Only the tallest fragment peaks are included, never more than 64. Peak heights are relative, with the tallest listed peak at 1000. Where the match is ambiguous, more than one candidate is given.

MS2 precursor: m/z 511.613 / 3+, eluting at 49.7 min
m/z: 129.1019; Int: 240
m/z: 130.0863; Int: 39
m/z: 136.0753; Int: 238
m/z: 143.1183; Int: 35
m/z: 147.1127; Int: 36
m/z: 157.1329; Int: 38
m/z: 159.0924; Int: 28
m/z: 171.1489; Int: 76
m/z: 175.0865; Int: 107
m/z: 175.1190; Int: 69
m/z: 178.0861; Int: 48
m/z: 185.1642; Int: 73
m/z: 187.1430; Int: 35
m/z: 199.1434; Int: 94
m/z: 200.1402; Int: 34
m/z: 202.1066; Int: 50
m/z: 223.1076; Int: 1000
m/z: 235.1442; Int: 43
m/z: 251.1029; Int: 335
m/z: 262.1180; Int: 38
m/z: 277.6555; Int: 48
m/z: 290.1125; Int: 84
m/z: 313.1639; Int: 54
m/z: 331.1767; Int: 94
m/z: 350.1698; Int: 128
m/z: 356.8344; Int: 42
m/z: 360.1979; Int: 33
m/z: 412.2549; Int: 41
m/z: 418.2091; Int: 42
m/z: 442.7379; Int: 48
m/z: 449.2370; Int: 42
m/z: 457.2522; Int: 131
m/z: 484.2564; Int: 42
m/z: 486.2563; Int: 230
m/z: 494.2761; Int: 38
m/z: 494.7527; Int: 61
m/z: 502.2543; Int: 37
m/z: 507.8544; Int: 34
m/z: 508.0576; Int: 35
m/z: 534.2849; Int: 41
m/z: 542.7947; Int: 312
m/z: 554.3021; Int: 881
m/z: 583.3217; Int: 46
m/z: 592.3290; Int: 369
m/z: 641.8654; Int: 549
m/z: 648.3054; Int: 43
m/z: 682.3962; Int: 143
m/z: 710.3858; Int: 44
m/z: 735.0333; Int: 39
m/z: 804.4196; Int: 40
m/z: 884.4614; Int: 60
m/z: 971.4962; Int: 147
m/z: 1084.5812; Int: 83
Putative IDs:
1. SYVVLSW(+15.99)KPPGQR | fairly high
Mods: oxidation on W7
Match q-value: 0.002
From protein: Myomesin-1 (Myom1, Q62234)
Species: Mus musculus
Precursor neutral mass: 1531.817 Da
Order not fixed by the main ion series: S1-Y2, G11-Q12
Ions assigned: 223.1076: a2 | 554.3021: y5 | 641.8654: y11 2+ | 592.3290: y10 2+ | 251.1029: b2 | 542.7947: y9 2+ | 136.0753: imm(Y) | 486.2563: y8 2+ | 971.4962: y8 | 682.3962: y6 | 457.2522: y4 | 350.1698: b3 | 331.1767: int. W(+15.99)K | 199.1434: int. VV | 290.1125: int. SW(+15.99) | 1084.5812: y9 | 171.1489: int. VV-CO | 175.1190: y1 | 884.4614: y7 | 442.7379: y7 2+ | 277.6555: y5 2+ | 583.3217: y10-H2O 2+ | 418.2091: int. SW(+15.99)K | 449.2370: b4 | 534.2849: y9-NH3 2+ | 262.1180: int. SW(+15.99)-CO | 360.1979: y3 | 159.0924: imm(W)

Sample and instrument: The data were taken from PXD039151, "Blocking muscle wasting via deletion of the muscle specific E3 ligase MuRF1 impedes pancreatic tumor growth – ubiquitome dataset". Biological source: Mus musculus. The sample: material: tibialis anterior muscle (pooled); extract: diGly (K-ε-GG) ubiquitin remnant peptide enrichment. Cleavage enzyme: trypsin. The fragmentation method was HCD, and the measurements were made on Orbitrap Fusion Lumos.